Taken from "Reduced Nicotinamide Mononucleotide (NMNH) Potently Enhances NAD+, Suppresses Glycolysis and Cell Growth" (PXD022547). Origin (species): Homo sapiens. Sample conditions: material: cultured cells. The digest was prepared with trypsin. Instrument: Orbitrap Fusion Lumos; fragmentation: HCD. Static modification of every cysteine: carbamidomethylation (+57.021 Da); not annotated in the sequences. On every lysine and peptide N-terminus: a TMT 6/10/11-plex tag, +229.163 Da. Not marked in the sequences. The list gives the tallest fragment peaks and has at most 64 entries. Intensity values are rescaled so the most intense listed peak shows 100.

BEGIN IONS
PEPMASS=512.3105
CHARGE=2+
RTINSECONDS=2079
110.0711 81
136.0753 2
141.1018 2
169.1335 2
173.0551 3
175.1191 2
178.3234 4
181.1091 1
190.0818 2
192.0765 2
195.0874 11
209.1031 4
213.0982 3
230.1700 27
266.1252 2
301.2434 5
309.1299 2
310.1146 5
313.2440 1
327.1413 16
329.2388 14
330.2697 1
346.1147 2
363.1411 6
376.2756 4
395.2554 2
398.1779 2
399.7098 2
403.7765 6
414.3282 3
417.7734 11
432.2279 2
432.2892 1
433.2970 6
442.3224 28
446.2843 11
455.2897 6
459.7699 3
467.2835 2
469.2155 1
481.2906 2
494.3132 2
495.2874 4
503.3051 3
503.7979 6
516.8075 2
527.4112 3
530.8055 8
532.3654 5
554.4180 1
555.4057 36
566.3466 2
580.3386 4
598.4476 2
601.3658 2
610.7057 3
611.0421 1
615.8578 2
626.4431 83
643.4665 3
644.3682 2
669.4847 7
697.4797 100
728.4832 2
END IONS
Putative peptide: VLIAAHGN
Confidence: very high
Elemental formula: C43[13C]4H79N12[15N]O12
Theoretical neutral mass: 1022.6076 Da
Matched intensity: 82%
Bonds covered: 7 of 7
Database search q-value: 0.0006
Termini: one end was not made by the enzyme
Explained peaks: imm. H = 110.07 | y2-NH3 = 173.06 | int AH-CO = 181.11 | y2 = 190.08 | int HG = 195.09 | int AH = 209.10 | whole tag = 230.17 | int AHG = 266.13 | a1 = 301.24 | y3-H2O = 309.13 | y3-NH3 = 310.11 | y3 = 327.14 | b1 = 329.24 | y4 = 398.18 | a2 = 414.33 | b6^2 = 417.77 | b2 = 442.32 | b7^2 = 446.28 | y5 = 469.22 | p-H2O^2 = 503.31 | p-NH3^2 = 503.80 | a3 = 527.41 | b3 = 555.41 | a4 = 598.45 | b4 = 626.44 | a5 = 669.48 | b5 = 697.48